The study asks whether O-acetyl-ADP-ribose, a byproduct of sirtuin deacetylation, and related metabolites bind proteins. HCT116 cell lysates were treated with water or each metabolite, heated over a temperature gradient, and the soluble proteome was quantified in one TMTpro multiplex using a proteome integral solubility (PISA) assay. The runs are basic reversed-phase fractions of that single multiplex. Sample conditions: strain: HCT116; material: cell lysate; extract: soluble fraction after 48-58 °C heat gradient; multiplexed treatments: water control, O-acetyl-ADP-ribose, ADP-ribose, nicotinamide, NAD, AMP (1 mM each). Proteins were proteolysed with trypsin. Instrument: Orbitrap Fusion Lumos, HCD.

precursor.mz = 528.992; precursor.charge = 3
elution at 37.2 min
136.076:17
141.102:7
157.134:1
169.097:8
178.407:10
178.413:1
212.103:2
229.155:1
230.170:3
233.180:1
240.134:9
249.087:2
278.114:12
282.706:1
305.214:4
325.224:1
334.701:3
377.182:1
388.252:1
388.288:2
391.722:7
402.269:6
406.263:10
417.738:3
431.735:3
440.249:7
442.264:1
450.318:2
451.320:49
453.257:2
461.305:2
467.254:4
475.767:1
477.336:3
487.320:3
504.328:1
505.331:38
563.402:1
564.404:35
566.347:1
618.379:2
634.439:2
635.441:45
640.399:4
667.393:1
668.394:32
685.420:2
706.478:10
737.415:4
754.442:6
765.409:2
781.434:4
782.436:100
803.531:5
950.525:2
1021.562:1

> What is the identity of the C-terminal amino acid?
Lysine, written K.

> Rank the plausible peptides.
{"[+304.2071]-TVYNPAALK[+304.2071]": 0.99}

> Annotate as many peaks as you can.
ion	m/z
imm Y	136.076
int PA-CO	141.102
int PA	169.097
int NP	212.103
int PAA	240.134
int YN	278.114
y2^2+	282.706
tag ion	305.214
int VYN	377.182
y5^2+	402.269
b1	406.263
y1	451.320
a2	477.336
b2-H2O	487.320
b2	505.331
y2	564.404
y3	635.441
a3	640.399
b3	668.394
y4	706.478
a4	754.442
b4-NH3	765.409
b4	782.436
y5	803.531
b6	950.525
b7	1021.562

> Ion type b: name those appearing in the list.
b1, b2, b3, b4, b6 and b7.

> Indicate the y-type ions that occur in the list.
y1, y2, y3, y4 and y5.